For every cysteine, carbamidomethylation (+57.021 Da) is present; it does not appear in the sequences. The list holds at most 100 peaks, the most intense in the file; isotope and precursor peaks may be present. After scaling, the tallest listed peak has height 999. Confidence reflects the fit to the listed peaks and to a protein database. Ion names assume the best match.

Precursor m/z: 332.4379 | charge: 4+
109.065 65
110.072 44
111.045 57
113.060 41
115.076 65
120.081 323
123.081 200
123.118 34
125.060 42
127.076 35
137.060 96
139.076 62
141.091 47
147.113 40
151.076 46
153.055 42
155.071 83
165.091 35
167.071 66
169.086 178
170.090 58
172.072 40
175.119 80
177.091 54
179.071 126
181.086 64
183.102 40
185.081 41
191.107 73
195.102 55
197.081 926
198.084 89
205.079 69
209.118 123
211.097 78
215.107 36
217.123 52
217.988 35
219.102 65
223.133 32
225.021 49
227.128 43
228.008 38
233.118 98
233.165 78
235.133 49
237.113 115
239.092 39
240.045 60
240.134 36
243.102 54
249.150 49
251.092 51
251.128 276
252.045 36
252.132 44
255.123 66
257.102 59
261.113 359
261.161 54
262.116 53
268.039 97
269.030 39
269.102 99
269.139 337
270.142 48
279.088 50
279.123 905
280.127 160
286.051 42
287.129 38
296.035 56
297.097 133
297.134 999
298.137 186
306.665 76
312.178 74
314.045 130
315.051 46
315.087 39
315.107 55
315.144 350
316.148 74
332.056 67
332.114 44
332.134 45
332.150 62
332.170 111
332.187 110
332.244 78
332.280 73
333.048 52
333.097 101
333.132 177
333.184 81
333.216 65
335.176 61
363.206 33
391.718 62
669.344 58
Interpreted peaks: 110.07 (Imm-H), 120.08 (Imm-F), 175.12 (y1+), 233.17 (a2+), 261.16 (b2+), 312.18 (y2+), 335.18 (y4++), 391.72 (y5++), 669.34 (y4+)
Proposed peptide: LFGNILDK(gg)HR, strong
Modifications: a diglycine remnant of ubiquitin on K8
Formula: C59H95N19O16
Matched intensity: 8%
Bond coverage: 5 of 9
Organism: Homo sapiens
Neutral mass: 1325.722 Da
Order not fixed by the main ion series: L1-F2, G3-I5, D7-K8

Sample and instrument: Species: Homo sapiens. For digestion, trypsin was used. These are HCD spectra acquired on Q Exactive.